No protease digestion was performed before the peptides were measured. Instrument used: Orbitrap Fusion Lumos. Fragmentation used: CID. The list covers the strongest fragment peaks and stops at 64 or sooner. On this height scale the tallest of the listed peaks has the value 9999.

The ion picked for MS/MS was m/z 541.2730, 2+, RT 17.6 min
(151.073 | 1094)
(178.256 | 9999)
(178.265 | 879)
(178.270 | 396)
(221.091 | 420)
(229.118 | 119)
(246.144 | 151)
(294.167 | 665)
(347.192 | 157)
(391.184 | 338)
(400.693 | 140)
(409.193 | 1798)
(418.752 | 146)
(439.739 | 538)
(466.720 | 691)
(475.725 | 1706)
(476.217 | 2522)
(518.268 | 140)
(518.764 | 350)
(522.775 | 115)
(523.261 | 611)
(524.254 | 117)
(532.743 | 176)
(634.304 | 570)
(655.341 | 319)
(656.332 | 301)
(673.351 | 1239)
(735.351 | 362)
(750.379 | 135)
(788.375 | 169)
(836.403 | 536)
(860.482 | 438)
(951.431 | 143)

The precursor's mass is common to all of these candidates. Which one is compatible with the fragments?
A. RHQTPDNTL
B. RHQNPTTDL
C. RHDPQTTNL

The peptide is RHDPQTTNL (C). b and y ions matched in the spectrum: 5 for A, 3 for B and 10 for C.

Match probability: 0.99
Fragment assignments: y2-NH3 229.118; y2 246.144; b2 294.167; y3 347.192; b3-H2O 391.184; b3 409.193; b8-H2O^2 466.720; b8^2 475.725; b5 634.304; y6-H2O 655.341; y6 673.351; b6 735.351; y7 788.375; b7 836.403